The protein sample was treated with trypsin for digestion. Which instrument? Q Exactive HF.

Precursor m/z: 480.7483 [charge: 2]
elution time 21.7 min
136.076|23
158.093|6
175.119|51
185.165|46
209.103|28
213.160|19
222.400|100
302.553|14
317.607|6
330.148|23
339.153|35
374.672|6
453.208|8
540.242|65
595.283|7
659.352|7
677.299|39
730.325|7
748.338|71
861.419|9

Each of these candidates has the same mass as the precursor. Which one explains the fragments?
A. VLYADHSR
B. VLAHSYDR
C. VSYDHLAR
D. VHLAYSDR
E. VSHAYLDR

The answer is B, VLAHSYDR.

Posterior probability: 0.99
Annotated peaks: 748.338 y6 | 540.242 y4 | 175.119 y1 | 185.165 a2 | 677.299 y5 | 339.153 y5^2 | 209.103 int. AH | 136.076 Y immonium | 330.148 y5-H2O^2 | 213.160 b2 | 861.419 y7 | 453.208 y3 | 730.325 y6-H2O | 374.672 y6^2 | 158.093 y1-NH3